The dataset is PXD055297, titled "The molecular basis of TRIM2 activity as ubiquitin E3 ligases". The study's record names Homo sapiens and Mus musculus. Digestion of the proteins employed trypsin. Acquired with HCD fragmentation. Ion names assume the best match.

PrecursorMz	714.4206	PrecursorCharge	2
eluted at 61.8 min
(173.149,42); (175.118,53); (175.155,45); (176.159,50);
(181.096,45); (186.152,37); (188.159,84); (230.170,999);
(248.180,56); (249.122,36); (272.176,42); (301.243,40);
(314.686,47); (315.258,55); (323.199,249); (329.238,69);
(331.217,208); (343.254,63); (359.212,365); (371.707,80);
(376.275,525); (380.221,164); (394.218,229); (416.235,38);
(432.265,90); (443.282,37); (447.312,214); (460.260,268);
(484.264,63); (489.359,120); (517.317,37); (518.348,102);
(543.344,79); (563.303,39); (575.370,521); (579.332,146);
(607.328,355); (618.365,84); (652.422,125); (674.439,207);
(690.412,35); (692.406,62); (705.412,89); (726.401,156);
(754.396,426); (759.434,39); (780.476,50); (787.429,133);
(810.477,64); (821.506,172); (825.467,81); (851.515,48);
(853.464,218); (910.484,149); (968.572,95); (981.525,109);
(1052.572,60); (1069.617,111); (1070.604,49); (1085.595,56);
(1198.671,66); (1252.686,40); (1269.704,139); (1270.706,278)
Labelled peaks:
376.275 → y1+ +K(+229.16)
447.312 → y2+ +A
518.348 → y3+ +A
575.370 → y4+ +G
674.439 → y5+ +V
821.506 → y6+ +F
968.572 → y7+ +F
1069.617 → y8+ +T
359.212 → b1+ +(+229.16)-E
460.260 → b2+ +T
607.328 → b3+ +F
754.396 → b4+ +F
853.464 → b5+ +V
910.484 → b6+ +G
981.525 → b7+ +A
331.217 → a1+
432.265 → a2+
579.332 → a3+
726.401 → a4+
825.467 → a5+
705.412 → parent-H2O++
249.122 → internal-TF
230.170 → cleaved tag
Ranking: {"(+229.16)-ETFFVGAAK(+229.16)": "99%"}
Modified residues: a TMT 6/10/11-plex tag on the N-terminus and a TMT 6/10/11-plex tag on K9 | Theoretical neutral mass: 1426.8226 Da | Error: +2.8 ppm | Bonds covered: 8 of 8 | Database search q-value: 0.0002 | Observed mass: 1426.827 Da